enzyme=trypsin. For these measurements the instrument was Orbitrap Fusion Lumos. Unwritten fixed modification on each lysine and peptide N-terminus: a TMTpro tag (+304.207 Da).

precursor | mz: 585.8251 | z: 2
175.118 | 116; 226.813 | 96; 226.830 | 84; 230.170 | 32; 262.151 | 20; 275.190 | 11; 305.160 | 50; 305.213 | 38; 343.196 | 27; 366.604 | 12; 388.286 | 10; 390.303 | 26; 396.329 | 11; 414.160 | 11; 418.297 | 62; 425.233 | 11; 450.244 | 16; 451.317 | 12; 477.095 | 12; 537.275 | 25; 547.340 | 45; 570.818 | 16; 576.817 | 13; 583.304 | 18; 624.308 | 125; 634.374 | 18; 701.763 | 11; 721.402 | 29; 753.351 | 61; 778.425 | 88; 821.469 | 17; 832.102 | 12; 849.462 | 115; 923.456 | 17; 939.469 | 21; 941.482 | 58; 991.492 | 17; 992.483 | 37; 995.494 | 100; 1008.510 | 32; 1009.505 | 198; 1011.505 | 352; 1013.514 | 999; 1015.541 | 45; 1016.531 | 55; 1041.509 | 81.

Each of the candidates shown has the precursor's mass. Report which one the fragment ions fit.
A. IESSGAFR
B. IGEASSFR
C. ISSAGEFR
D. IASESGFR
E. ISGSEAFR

A = IESSGAFR. Matches among the b and y ions: 11 for A, 4 for B, 4 for C, 4 for D and 5 for E.

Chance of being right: 99%
Explained peaks: {"175.118": "y1+", "305.160": "y2-NH3+", "305.213": "intact tag", "390.303": "a1+", "418.297": "b1+", "450.244": "y4+", "537.275": "y5+", "547.340": "b2+", "576.817": "prec-H2O++", "624.308": "y6+", "634.374": "b3+", "721.402": "b4+", "753.351": "y7+", "778.425": "b5+", "821.469": "a6+", "849.462": "b6+"}